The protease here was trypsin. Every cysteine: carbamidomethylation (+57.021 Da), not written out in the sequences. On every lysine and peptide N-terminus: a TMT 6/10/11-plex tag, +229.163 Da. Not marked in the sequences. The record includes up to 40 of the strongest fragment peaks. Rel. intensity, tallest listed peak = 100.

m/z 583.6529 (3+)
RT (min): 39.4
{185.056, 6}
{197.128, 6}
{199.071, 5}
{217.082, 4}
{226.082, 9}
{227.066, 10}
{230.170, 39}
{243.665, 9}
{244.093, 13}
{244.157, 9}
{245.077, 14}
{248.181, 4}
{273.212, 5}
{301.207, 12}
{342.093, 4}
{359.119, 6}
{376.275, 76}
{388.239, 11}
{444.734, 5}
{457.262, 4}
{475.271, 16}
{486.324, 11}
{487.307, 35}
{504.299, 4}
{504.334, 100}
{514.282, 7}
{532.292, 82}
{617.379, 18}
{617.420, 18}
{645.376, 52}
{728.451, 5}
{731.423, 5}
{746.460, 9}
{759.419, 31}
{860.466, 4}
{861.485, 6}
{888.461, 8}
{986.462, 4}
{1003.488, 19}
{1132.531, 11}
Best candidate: ASSGLNEDEIQK (confident, 99%)
Modifications: only the fixed ones; Mass error: +0.6 ppm; Backbone bonds with an ion: 11 of 11; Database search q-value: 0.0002; Observed mass: 1747.937 Da; Order not shown by the fragments: none
Assigned peaks: y2 (504.334); b4 (532.292); y1 (376.275); b5 (645.376); tag ion (230.170); y2-NH3 (487.307); b6 (759.419); b8 (1003.488); a5 (617.379); y3 (617.420); b3 (475.271); internal-ED (245.077); internal-NE (244.093); b1 (301.207); b2 (388.239); y2-H2O (486.324); b9 (1132.531); internal-ED-H2O (227.066); y2-NH3^2 (244.157); internal-NE-H2O (226.082); y4 (746.460); b7 (888.461); b4-H2O (514.282); internal-NED (359.119); y5 (861.485); y4-H2O (728.451); a1 (273.212); a6 (731.423); a4 (504.299); internal-ED-CO (217.082); b8-NH3 (986.462); b3-H2O (457.262); a7 (860.466)